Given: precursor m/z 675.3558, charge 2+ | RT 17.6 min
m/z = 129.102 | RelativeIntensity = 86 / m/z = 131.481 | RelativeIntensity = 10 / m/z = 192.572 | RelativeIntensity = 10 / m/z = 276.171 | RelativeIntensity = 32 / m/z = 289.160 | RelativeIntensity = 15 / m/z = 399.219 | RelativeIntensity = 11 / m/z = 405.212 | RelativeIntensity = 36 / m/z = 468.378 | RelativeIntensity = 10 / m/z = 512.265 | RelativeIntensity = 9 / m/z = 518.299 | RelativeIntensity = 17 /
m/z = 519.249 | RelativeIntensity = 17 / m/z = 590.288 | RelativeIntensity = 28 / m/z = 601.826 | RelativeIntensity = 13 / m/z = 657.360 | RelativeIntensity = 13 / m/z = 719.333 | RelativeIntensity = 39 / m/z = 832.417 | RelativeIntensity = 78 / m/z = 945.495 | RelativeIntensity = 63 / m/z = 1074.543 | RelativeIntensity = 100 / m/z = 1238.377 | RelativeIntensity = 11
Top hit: FKEILEATENR, firm, 99%
Modifications: none | Chemical formula: C59H96N16O20 | Calculated mass: 1348.6987 Da | Error: -1.2 ppm | Explained intensity: 73% | Backbone bonds with an ion: 8 of 10 | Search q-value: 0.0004 | From protein: Small ribosomal subunit protein uS4 (rpsD, A0A4P9CAH6) | Taxon: Eubacterium maltosivorans | Neutral mass: 1348.697 Da | Residues whose order the peaks leave open: T8-E9, N10-R11
Explained peaks: 289.160 [y(2) +NR] | 519.249 [y(4) +TE] | 590.288 [y(5) +A] | 719.333 [y(6) +E] | 832.417 [y(7) +L] | 945.495 [y(8) +I] | 1074.543 [y(9) +E] | 601.826 [y(10)++ +K] | 276.171 [b(2) +FK] | 405.212 [b(3) +E] | 518.299 [b(4) +I]

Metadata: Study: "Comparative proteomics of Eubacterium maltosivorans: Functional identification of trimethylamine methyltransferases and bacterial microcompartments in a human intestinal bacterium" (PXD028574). The sample material stems from Eubacterium maltosivorans. Sample conditions: material: cells; medium: basal medium with 2.5 g/L peptone and 2.5 g/L yeast extract; treatment: betaine; dose: 20 mM; time: late exponential phase. Digestion enzyme: trypsin. The instrument in this experiment was Orbitrap Exploris 480; ions were fragmented by HCD.